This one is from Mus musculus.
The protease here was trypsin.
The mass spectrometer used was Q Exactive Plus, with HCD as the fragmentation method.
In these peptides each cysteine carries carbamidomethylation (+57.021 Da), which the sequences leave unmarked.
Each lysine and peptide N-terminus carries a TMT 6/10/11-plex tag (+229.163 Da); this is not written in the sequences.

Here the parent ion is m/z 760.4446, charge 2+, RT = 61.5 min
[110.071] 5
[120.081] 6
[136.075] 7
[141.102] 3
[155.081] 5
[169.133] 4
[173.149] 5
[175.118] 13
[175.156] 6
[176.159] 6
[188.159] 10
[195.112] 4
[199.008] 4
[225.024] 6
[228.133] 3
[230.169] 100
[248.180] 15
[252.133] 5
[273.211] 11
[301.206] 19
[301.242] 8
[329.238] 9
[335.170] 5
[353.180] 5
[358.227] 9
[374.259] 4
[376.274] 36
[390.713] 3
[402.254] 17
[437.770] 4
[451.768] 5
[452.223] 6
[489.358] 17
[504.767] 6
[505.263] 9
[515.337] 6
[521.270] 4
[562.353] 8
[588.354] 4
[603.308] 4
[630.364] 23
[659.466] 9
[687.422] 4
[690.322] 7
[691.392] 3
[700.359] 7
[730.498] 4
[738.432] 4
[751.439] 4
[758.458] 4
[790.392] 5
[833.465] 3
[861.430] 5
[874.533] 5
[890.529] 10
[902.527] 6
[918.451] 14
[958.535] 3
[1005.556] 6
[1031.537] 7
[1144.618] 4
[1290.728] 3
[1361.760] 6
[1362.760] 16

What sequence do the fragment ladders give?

The precursor ion at m/z 760.4446 carries charge 2+, so its neutral mass is 1518.875 Da.

y series, read from the C-terminus, starting from water plus a proton (19.018):
y1 376.274: +357.256 = K(+229.16)
y2 489.358: +113.084 = L/I
y4 659.466: +170.108 = a gap (could be A + V, or G + L/I, in either order)
y5 730.498: +71.032 = A
y6 890.529: +160.031 = C(+57.02)
y7 1005.556: +115.027 = D
From: last y ion; to: whole peptide (MH+); difference: 514.33 = a gap (could be E + R, or V + W, after taking off the terminal +229.16, in either order)

In the b series, reading runs from the N-terminus and begins at a proton (1.007):
b1 301.206: +300.199 = A with the terminal +229.16
b2 402.254: +101.048 = T
b3 515.337: +113.083 = L/I
b4 630.364: +115.027 = D
b5 790.392: +160.028 = C(+57.02)
b6 861.430: +71.038 = A
b7 918.451: +57.021 = G
b8 1031.537: +113.086 = L/I
b9 1144.618: +113.081 = L/I
Mass difference, last b ion to MH+ minus H2O: 357.25 = K(+229.16)

Result: ATIDCAGILK, 1518.885 Da (calculated). These steps cannot tell L from I.

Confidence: confident, 99%
Ion assignments:
  376.27 y1
  489.36 y2
  659.47 y4
  730.50 y5
  890.53 y6
  1005.56 y7
  301.21 b1
  402.25 b2
  515.34 b3
  630.36 b4
  790.39 b5
  861.43 b6
  918.45 b7
  1031.54 b8
  1144.62 b9
  273.21 a1
  374.26 a2
  751.44 parent-H2O 2+
  230.17 tag ion